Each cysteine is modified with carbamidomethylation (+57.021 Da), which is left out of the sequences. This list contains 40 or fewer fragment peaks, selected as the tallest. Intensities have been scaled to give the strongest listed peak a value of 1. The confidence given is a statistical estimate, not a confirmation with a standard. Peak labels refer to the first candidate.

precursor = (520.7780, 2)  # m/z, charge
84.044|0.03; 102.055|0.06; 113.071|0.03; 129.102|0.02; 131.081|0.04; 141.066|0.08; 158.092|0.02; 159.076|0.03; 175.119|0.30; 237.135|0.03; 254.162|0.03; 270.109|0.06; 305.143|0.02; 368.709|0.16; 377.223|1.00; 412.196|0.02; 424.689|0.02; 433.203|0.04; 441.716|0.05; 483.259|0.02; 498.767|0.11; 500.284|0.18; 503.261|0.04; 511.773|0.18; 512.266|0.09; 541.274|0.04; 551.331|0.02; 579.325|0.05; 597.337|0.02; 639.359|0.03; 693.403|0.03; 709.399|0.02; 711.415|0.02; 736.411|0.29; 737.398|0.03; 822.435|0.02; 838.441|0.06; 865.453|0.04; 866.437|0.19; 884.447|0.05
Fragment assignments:
- 175.119: y1 +R
- 500.284: y4 +PVE
- 377.223: y6++ +PR
- 159.076: b2 +GT
- 541.274: b5 +EPR
- 737.398: b7 +PV
- 866.437: b8 +E
- 158.092: y1-NH3
- 483.259: y4-NH3
- 639.359: y5-NH3
- 736.411: y6-NH3
- 368.709: y6-NH3++
- 865.453: y7-NH3
- 141.066: b2-H2O
- 270.109: b3-H2O
- 131.081: a2
- 709.399: a7
- 838.441: a8
- 511.773: parent-H2O++
- 512.266: parent-NH3++
- 254.162: int PR
- 579.325: int PRPVE
- 84.044: immonium E-H2O
- 102.055: immonium E
Peptide: GTEPRPVER (confident, 99%)
Modified residues: none | Precursor mass error: +0.4 ppm | Intensity explained: 85% | Bond coverage: 5 of 8 | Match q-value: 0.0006 | Protein match: NAD(P)H-quinone oxidoreductase subunit M, chloroplastic (KIW84_052564, A0A9D5AC36) | Observed mass: 1039.541 Da | Stretches of unproven order: G1-T2, P4-R5, P6-V7

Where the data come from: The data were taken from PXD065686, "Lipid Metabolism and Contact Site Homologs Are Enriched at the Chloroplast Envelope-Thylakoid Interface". Species of origin: Lathyrus oleraceus. Sample conditions: material: chloroplast membrane fraction; extract: sucrose gradient membrane fraction, in-gel tryptic digest. The proteins were cleaved with trypsin. The measurements were made on Orbitrap Eclipse.